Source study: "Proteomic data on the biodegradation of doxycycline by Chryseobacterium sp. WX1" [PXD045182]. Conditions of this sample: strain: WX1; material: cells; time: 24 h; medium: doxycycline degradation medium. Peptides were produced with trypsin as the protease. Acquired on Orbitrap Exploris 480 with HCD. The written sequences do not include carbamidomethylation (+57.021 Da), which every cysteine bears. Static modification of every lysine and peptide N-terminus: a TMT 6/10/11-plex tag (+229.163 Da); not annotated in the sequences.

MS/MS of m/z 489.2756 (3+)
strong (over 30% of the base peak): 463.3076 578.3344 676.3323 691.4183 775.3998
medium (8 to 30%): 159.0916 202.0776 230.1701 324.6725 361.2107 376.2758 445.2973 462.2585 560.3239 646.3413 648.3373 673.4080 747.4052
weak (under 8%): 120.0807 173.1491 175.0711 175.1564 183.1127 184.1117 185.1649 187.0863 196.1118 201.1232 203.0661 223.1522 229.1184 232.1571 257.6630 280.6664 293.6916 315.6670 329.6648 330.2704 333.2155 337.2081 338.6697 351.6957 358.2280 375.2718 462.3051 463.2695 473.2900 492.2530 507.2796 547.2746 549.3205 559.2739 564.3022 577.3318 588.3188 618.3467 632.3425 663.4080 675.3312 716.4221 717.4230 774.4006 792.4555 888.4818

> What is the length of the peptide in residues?
The peptide has 8 residues.

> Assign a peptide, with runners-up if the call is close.
MEWVLDSK, 99%

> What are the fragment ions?
676.3323	b3+
578.3344	y3+
463.3076	y2+
775.3998	b4+
691.4183	y4+
648.3373	a3+
560.3239	y3-H2O+
376.2758	y1+
230.1701	cleaved tag
159.0916	imm. W
747.4052	a4+
361.2107	b1+
673.4080	y4-H2O+
462.2585	a2+
445.2973	y2-H2O+
229.1184	int. LD
201.1232	int. LD-CO
333.2155	a1+
280.6664	y3-H2O++
175.0711	int. DS-CO
888.4818	b5+
337.2081	y4-H2O++
232.1571	y2++
203.0661	int. DS
223.1522	y2-H2O++

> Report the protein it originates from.
Peptidase S9 (AOB46_11745, A0A0N0IW28, Chryseobacterium indologenes), residues 264 to 271.

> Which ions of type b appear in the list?
b1, b3, b4 and b5.

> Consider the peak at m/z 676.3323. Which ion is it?
m/z 676.3323, ion b3+, the first 3 residues (MEW), charge 1+.

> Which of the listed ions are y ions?
y1, y2, y3 and y4.